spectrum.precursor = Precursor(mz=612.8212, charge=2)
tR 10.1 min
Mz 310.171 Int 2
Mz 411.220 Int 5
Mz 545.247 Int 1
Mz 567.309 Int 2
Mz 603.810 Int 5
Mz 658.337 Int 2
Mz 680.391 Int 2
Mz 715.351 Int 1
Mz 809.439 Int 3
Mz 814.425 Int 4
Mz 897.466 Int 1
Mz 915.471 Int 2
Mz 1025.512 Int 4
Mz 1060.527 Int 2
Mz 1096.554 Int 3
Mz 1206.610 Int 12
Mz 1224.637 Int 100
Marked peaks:
310.171  y2 +YK
411.220  y3 +T
567.309  y5 +GV
680.391  y6 +L
809.439  y7 +E
1025.512  y9 +SE
1096.554  y10 +A
545.247  b5
658.337  b6 +L
715.351  b7 +G
814.425  b8 +V
915.471  b9 +T
897.466  b9-H2O
1060.527  b10-H2O
603.810  parent-H2O²⁺
1224.637  parent
Candidate peptides: {"KASEELGVTYK": 0.99}
PTMs: none
Chemical formula: C54H89N13O19
Calculated monoisotopic mass: 1223.6398 Da
Precursor error: -9.7 ppm
Intensity explained: 92%
Bond coverage: 8 of 10
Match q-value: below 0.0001
Observed mass: 1223.628 Da

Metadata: Peptides were produced with trypsin as the protease.